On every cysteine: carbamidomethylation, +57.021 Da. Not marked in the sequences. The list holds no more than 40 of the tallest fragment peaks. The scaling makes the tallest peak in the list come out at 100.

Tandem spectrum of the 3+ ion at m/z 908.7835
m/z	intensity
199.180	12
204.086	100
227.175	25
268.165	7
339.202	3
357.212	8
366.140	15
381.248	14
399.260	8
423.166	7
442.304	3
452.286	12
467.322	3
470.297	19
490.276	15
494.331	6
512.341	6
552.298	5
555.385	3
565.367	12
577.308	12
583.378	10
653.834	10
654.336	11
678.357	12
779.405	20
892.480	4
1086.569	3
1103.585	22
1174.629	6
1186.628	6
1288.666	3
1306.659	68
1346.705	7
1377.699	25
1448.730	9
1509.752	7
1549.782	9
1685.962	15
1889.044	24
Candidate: LLLTAAPNLTTSPAFR, glycosylated (about 1038 Da of glycan, composition uncertain) [probable]
Precursor neutral mass: 2723.329 Da
Peaks accounted for:
  204.086 oxonium HexNAc
  227.175 b2
  1889.044 Y1
  1103.585 y10
  779.405 y7
  1685.962 Y0
  366.140 oxonium HexHexNAc
  490.276 y4
  199.180 a2
  565.367 b6-18
  577.308 y5
  678.357 y6
  583.378 b6
  399.260 internal-LLTA
  357.212 internal-LTAA
  1346.705 y13
  512.341 b5
  494.331 b5-18
  1174.629 y11
  552.298 y10(2+)
  892.480 y8
  555.385 a6
  1086.569 y10-17

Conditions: Sample source (organism): Mus musculus. Anti-Anks3 immunoprecipitation with Protein G magnetic beads; SDS-PAGE, 75 kDa band excised, in-gel reduction, alkylation and trypsin digestion; nanoACQUITY C18 nanoLC, Orbitrap HCD MS/MS, label-free quantitation, triplicate injections. Protein cleavage by trypsin. Spectra were acquired on Q Exactive Plus.